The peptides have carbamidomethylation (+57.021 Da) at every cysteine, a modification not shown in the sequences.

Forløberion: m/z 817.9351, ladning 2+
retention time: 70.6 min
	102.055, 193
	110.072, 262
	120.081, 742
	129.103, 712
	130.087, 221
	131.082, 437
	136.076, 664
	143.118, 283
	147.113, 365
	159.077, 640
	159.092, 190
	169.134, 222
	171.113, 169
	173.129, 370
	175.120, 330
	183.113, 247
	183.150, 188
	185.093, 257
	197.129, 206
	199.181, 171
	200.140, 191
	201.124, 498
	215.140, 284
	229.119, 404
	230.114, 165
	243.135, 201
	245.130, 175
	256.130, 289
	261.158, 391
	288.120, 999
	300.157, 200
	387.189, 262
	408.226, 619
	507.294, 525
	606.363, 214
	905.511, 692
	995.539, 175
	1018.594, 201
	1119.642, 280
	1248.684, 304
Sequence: SAEVETLGELVVFNK [secure]
Modifications: none
Theoretical neutral mass: 1633.8563 Da
Measured neutral mass: 1633.856 Da
Order not shown by the fragments: S1-A2, G8-L10
Peak annotations:
147.113 y1 +K
261.158 y2 +N
408.226 y3 +F
507.294 y4 +V
606.363 y5 +V
905.511 y8 +GEL
1018.594 y9 +L
1119.642 y10 +T
1248.684 y11 +E
159.077 b2 +SA
288.120 b3 +E
387.189 b4 +V
129.103 y1-H2O
130.087 y1-NH3
131.082 a2
143.118 int(LG-CO)
171.113 int(LG)
197.129 int(TL-H2O)
201.124 int(EV-CO)
215.140 int(TL)
229.119 int(EV)
243.135 int(EL)
300.157 int(AEV)
102.055 imm(E)
120.081 imm(F)

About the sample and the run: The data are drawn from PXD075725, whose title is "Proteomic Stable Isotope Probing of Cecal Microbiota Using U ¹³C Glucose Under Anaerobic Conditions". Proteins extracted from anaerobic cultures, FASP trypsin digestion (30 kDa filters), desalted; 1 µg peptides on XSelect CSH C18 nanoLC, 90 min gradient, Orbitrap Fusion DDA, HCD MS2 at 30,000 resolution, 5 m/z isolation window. Conditions of this sample: organism: mouse cecal microbiota; treatment: 100% U-13C glucose labelling; medium: deoxygenated M9 medium with 0.3 g/L sodium thioglycolate; setting: anaerobic incubation. The digestion used trypsin. Instrument: Orbitrap Fusion Lumos; fragmentation: HCD.